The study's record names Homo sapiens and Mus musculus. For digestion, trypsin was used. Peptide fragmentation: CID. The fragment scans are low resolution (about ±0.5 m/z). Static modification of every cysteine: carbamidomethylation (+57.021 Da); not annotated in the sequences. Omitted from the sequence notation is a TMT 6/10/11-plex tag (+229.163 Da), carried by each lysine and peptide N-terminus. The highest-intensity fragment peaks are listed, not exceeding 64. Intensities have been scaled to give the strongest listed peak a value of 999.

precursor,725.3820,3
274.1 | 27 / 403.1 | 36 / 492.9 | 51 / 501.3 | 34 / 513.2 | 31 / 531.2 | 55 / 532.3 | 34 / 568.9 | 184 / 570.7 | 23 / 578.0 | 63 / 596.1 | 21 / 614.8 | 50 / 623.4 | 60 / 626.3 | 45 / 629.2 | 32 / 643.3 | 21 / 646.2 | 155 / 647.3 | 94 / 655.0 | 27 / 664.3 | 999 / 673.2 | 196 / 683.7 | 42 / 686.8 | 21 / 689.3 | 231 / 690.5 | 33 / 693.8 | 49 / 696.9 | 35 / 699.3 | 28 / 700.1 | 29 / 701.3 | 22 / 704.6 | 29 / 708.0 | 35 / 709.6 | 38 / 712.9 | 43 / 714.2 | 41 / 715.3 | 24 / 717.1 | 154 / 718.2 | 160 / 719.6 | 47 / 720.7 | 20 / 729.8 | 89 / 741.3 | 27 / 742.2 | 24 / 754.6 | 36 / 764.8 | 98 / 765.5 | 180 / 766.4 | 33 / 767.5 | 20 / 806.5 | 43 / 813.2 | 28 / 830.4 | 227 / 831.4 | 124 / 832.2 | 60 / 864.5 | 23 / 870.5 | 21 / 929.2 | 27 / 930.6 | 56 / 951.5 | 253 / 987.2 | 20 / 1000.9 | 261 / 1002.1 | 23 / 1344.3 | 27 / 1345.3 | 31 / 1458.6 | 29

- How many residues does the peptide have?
  Residue count: 17.

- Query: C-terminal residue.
  It is arginine (R).

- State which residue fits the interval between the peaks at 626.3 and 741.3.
  A difference of 115.0 is observed; it matches aspartate (D), residue mass 115.0.

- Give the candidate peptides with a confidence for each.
  ALVLDQDCTVLADQEVR (confidence 99%)

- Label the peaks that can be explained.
  274.1: y2, 403.1: y3, 531.2: y4, 623.4: b9++, 626.3: b4, 629.2: y5-NH3, 646.2: y5, 664.3: b10-H2O++, 673.2: b10++, 699.3: y6-H2O, 717.1: y6 or y12++, 729.8: b11++, 741.3: b5, 764.8: b12++, 830.4: y7, 1000.9: b16++

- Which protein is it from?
  Regulator of G-protein signaling 14 (RGS14, O43566, Homo sapiens), residues 352 to 368 (other genes whose proteins hold it: 1).

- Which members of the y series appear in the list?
  y2, y3, y4, y5 and y7.

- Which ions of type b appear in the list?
  b4, b5, b9, b10, b11, b12 and b16.